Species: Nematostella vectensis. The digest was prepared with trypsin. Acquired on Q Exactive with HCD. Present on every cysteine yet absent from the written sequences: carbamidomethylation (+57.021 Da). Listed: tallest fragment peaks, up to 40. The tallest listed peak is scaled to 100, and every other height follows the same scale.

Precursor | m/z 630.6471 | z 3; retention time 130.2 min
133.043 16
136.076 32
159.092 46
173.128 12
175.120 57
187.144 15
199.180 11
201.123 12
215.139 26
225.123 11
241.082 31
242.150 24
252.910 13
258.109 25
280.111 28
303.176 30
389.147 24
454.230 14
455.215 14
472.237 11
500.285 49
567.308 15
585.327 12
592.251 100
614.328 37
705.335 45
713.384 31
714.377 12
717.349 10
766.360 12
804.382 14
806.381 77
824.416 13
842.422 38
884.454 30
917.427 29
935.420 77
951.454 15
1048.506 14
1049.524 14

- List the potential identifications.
  1. QETLLQELETICEGAR (0.99)

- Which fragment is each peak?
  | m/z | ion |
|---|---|
| 592.251 | y5 |
| 935.420 | y8 |
| 806.381 | y7 |
| 175.120 | y1 |
| 705.335 | y6 |
| 842.422 | b7 |
| 713.384 | b6 |
| 241.082 | b2-17 |
| 303.176 | y3 |
| 917.427 | y8-18 |
| 215.139 | internal TL |
| 258.109 | b2 |
| 242.150 | internal LQ |
| 133.043 | imm C(cam) |
| 187.144 | internal TL-28 |
| 567.308 | b5-18 |
| 454.230 | b4-18 |
| 455.215 | b4-17 |
| 1048.506 | y9 |
| 824.416 | b7-18 |
| 585.327 | b5 |
| 472.237 | b4 |

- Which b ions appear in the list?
  b2, b4, b5, b6 and b7.

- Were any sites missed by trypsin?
  No site was missed.